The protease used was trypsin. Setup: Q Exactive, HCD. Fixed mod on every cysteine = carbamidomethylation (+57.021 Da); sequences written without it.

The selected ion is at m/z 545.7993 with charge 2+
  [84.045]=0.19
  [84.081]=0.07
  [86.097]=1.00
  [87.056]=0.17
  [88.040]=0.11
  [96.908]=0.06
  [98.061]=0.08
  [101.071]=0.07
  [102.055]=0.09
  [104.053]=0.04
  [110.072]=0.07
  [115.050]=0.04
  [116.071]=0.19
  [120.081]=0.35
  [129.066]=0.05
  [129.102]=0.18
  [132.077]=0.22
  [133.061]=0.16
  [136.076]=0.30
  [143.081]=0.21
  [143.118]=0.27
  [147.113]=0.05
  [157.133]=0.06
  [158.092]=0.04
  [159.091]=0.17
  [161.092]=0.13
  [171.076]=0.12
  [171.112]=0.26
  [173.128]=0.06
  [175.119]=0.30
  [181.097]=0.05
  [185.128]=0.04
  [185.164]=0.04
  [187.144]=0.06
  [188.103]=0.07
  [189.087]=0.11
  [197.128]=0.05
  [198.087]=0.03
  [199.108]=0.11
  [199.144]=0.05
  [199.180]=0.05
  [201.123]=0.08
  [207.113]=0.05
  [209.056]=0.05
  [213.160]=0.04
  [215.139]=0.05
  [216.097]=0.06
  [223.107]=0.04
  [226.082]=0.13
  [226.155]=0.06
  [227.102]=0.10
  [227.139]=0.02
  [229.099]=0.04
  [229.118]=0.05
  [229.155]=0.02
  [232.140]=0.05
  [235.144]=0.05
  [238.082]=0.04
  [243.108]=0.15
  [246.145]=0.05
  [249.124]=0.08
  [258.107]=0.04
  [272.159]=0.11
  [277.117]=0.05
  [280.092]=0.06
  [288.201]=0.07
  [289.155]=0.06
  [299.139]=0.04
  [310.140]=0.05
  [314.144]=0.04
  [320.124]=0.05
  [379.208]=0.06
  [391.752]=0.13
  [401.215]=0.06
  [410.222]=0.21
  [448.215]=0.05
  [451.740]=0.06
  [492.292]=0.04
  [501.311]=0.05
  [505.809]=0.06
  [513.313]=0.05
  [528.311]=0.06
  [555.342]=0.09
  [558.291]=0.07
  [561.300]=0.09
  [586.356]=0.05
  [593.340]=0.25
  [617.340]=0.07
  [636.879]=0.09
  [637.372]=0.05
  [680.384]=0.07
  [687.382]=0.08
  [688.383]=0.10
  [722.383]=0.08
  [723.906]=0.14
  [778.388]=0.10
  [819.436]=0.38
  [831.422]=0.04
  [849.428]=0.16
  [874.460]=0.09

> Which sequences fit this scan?
1) GLTPETIFGR | 0.99

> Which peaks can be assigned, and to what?
84.045 imm E-H2O
86.097 imm L/I
102.055 imm E
120.081 imm F
143.118 a2
158.092 y1-NH3
171.112 b2
175.119 y1
232.140 y2
272.159 b3
379.208 y3
401.215 y7-H2O²⁺
410.222 y7²⁺
451.740 y8-H2O²⁺
492.292 y4
593.340 y5
722.383 y6
819.436 y7

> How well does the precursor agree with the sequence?
The deviation from the calculated m/z of 545.7982 is +2.0 ppm.